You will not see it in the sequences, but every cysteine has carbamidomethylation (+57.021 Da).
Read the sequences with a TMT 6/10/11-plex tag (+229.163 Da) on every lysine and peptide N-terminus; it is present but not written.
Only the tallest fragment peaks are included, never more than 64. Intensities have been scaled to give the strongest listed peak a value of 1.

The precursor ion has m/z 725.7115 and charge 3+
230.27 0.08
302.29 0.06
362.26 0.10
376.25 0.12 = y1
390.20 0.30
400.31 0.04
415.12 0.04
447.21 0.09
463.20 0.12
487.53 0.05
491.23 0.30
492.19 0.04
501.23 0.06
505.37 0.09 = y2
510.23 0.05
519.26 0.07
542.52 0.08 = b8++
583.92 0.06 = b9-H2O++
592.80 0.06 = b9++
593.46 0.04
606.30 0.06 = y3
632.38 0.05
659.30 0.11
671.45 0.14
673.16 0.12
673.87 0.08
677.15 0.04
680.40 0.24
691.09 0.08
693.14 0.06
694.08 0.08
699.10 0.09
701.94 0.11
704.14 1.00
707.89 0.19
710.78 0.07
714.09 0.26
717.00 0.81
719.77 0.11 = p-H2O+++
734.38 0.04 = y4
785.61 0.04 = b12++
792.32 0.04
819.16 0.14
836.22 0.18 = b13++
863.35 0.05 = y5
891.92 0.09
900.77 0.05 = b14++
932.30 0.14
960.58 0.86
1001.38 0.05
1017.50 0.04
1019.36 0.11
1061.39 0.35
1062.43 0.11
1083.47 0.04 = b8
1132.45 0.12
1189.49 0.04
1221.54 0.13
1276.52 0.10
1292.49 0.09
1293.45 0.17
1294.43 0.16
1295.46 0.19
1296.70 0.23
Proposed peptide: AAPEEQDLTQEQTEK, probability 90%
Mods: only the fixed ones | Molecular formula: C86[13C]8H153N21[15N]2O35 | Monoisotopic mass: 2174.1109 Da | Share of listed intensity explained: 11% | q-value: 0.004 | From protein: FAS-associated factor 2 (Faf2, Q3TDN2) | Protein positions: 2-16 | Species: Mus musculus | Residues whose order the peaks leave open: A1-L8

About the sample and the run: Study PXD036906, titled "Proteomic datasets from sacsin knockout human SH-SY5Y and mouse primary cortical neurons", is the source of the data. Taxon: Mus musculus. The study asks how loss of sacsin, the protein mutated in the inherited cerebellar ataxia ARSACS, causes cellular deficits. Sacsin knockout and wild type human SH-SY5Y cells and mouse primary cortical neurons were profiled by proteome, phosphoproteome, kinome and surfaceome analyses. The single run here is a TMT-multiplexed primary neuron proteome search result that combines both genotypes. The proteins underwent trypsin digestion. Precursors were fragmented using CID. Fragment tolerance: 0.5 m/z.